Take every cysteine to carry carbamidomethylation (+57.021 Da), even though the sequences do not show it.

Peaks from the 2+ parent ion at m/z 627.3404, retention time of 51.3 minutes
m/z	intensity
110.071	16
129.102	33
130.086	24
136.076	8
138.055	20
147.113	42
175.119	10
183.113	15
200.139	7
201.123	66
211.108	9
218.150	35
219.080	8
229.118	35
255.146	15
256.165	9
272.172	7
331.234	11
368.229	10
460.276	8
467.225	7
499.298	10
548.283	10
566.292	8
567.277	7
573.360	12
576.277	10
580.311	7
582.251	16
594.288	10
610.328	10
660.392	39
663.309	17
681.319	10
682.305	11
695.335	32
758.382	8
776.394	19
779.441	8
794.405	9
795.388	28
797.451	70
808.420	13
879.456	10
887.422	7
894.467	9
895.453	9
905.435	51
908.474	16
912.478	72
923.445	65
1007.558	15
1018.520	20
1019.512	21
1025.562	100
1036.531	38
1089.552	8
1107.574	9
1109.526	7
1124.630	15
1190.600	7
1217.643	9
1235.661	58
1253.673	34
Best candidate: EVLDHSLEIAK
Estimated confidence: 0.99
Mods: none
Calculated mass: 1252.6663 Da
Precursor mass error: -0.1 ppm
Measured neutral mass: 1252.666 Da
Order not shown by the fragments: none
Assignments: 1025.562 y9, 912.478 y8, 797.451 y7, 201.123 a2, 923.445 b8, 905.435 b8-H2O, 147.113 y1, 660.392 y6, 1036.531 b9, 218.150 y2, 229.118 b2, 1253.673 p, 129.102 y1-H2O, 130.086 y1-NH3, 1018.520 b9-H2O, 776.394 b7-H2O, 663.309 b6-H2O, 110.071 imm(H), 1007.558 y9-H2O, 1124.630 y10, 573.360 y5, 331.234 y3, 576.277 b5-H2O, 681.319 b6, 594.288 b5, 1107.574 b10, 211.108 b2-H2O, 794.405 b7, 895.453 y8-NH3, 894.467 y8-H2O, 566.292 a5, 460.276 y4, 779.441 y7-H2O, 1089.552 b10-H2O, 467.225 int(HSLE), 200.139 y2-H2O
Looks chimeric with: AM(ox)QILDEAGYK, charge 2, m/z 627.81; its peaks: 219.080 b2, 567.277 y5, 682.305 y6, 795.388 y7, 908.474 y8

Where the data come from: The protein sample was treated with trypsin for digestion. Note that the instrument was Orbitrap Exploris 480.